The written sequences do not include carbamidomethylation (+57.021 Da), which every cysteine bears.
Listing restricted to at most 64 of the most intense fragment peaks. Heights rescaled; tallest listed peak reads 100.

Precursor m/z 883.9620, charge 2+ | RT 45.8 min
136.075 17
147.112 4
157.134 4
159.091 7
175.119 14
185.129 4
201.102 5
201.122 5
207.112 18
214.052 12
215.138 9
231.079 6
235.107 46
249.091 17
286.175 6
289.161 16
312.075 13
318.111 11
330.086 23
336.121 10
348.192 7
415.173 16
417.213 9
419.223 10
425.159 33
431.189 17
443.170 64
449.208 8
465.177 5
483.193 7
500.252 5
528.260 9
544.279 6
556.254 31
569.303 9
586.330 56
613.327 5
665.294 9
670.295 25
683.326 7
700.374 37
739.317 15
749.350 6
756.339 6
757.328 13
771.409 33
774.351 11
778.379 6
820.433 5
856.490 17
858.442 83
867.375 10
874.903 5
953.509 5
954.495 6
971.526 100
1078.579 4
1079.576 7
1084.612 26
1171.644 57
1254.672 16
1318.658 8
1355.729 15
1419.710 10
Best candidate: YAITM(ox)SILSANPSINR
Est. probability: 99%
Next best: -
Elemental formula: C76H127N21O25S; Calculated mass: 1765.9033 Da; Precursor error: +3.5 ppm; Matched intensity: 61%; Cleavages seen: 11 of 15; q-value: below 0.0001; Precursor neutral mass: 1765.909 Da; Order not fixed by the main ion series: Y1-A2, T4-M5, P12-I14
Explained peaks:
ion	m/z
imm. Y	136.075
int(AI-CO)	157.134
y1	175.119
int(AI)	185.129
int(SI)	201.122
a2	207.112
int(IT)	215.138
int(TM(ox)-H2O)	231.079
b2	235.107
int(TM(ox))	249.091
int(AIT)	286.175
y2	289.161
int(TM(ox)S-H2O)	318.111
int(TM(ox)S)	336.121
b3	348.192
int(ITM(ox)S)	449.208
y5-NH3	569.303
y5	586.330
b6-H2O	665.294
y6	700.374
y7	771.409
b7-H2O	778.379
y8	858.442
y9-H2O	953.509
y9-NH3	954.495
y9	971.526
y10	1084.612
y11	1171.644
y12-CH4SO	1254.672
y13-CH4SO	1355.729
y13	1419.710

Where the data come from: Digested with trypsin. Data were collected with HCD fragmentation on Q Exactive.